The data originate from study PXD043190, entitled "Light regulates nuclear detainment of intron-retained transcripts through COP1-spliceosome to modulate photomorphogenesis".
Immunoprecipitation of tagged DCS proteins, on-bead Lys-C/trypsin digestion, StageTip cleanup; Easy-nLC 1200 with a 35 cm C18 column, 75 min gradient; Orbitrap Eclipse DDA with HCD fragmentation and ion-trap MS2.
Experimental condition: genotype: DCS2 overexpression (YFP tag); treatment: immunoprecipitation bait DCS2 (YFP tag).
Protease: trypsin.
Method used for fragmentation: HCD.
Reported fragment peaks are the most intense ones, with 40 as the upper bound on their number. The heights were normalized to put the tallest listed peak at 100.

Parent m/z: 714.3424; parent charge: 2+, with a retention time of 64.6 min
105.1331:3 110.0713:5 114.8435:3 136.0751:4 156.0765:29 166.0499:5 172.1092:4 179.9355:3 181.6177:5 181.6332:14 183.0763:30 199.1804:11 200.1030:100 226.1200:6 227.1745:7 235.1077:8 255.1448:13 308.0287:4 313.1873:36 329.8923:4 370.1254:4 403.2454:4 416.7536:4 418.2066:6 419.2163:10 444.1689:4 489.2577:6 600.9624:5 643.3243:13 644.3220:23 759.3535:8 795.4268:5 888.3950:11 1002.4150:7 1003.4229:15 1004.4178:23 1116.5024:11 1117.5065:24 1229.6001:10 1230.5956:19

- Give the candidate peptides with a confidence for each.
  AQLLDEDGPAYVH, probability 99%

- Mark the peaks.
  imm H: 110.0713
imm Y: 136.0751
y1: 156.0765
a2: 172.1092
b2-NH3: 183.0763
int. LL-CO: 199.1804
b2: 200.1030
int. GPA: 226.1200
int. LL: 227.1745
int. AY: 235.1077
y2: 255.1448
b3: 313.1873
y3: 418.2066
y6: 643.3243
y9: 1002.4150